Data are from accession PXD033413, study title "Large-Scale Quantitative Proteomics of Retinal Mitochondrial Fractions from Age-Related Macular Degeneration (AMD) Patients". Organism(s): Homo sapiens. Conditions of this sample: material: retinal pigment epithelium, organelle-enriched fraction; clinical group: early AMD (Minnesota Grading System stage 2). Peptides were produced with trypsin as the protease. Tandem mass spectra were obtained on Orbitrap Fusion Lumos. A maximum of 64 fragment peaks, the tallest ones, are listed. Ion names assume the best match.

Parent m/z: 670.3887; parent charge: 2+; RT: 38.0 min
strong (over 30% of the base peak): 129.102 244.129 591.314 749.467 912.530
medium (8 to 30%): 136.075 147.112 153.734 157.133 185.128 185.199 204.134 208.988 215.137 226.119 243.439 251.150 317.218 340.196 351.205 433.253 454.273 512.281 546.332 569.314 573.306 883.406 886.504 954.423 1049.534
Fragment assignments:
- 147.112: y1+ +K
- 204.134: y2+ +G
- 317.218: y3+ +I
- 454.273: y4+ +H
- 749.467: y7+ +PVV
- 912.530: y8+ +Y
- 185.128: b2+ +LA
- 591.314: b5+ +DKY
- 886.504: b8+ +PVV
- 512.281: b9++ +H
- 129.102: y1-H2O+
- 573.306: b5-H2O+
- 157.133: a2+
- 244.129: internal DK
- 251.150: internal HI
- 433.253: internal PVVH
- 136.075: imm. Y
Ranking:
1. LADKYPVVHIGK (99%)
Modifications: none | Theoretical neutral mass: 1338.7660 Da | Intensity explained: 69% | Backbone bonds with an ion: 7 of 11 | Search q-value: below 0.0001 | From protein: Procollagen-lysine,2-oxoglutarate 5-dioxygenase 2 (PLOD2, O00469) | Protein positions: 150-161 | Neutral mass: 1338.763 Da